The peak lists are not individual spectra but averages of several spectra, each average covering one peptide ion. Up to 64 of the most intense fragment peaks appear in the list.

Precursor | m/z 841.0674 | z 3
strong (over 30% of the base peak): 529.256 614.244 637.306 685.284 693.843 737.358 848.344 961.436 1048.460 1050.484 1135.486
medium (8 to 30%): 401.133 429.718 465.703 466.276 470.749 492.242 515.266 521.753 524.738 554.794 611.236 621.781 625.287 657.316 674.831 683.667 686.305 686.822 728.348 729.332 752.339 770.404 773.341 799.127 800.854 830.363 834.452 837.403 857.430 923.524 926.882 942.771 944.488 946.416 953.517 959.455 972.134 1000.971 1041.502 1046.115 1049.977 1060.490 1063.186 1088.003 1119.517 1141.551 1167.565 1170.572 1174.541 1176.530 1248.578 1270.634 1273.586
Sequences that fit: {"TLAENAGLSAMDVISSLYAEHASGN": 0.99}
PTMs: none
Molecular formula: C106H169N29O40S
Intensity explained: 39%
Residues the ladder does not order: T1-N5, A6-G7, A10-D12, E20-N25
Assigned peaks:
ion	m/z
y6	614.244
y7	685.284
y8	848.344
y9	961.436
y10	1048.460
y10 2+	524.738
y11	1135.486
y12	1248.578
b5	529.256
b7	657.316
b8	770.404
b9	857.430
b12	1174.541
b13	1273.586
b11-H2O	1041.502

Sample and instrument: The sample was obtained from Zea mays. Peptide fragmentation: CID.